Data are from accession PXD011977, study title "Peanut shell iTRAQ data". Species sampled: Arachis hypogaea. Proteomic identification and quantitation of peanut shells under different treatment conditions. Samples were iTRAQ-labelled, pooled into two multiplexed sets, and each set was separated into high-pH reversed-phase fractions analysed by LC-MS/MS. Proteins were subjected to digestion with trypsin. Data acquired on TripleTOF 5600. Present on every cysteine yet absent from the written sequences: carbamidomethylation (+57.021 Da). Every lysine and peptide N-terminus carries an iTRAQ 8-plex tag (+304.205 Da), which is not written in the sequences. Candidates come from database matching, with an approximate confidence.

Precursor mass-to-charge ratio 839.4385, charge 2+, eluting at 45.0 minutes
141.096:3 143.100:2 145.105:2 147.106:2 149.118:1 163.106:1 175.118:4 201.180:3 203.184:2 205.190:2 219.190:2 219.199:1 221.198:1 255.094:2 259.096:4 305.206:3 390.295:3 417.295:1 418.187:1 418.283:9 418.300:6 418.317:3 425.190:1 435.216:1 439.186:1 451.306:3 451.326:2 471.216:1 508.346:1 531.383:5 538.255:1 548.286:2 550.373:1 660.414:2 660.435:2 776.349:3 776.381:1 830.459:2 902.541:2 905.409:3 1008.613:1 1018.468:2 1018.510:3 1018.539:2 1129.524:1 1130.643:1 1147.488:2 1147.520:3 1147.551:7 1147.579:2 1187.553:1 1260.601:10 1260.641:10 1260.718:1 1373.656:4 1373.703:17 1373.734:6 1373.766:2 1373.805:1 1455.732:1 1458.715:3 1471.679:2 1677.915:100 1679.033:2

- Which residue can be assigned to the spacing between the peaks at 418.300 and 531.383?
  The spacing of 113.083 matches leucine or isoleucine (L/I), whose residue mass is 113.084.

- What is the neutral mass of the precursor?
  1676.862 Da. Working: subtract the proton mass 1.00728 from the m/z, then multiply by 2.

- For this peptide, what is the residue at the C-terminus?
  Arginine [R].

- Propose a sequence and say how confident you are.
  LIEIENNIMER
Chance of being right: 99%

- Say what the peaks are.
  y1 (175.118), a1 (390.295), y3-NH3 (418.187), b1 (418.300), y3 (435.216), b2 (531.383), y4 (548.286), b3 (660.414), y6 (776.381), precursor-H2O 2+ (830.459), b5 (902.541), y7 (905.409), y8 (1018.510), y9-H2O (1129.524), b7 (1130.643), y9 (1147.551), y10 (1260.641), precursor (1677.915)

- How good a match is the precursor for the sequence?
  The theoretical value, m/z 839.4610, yields a relative error of -26.8 ppm.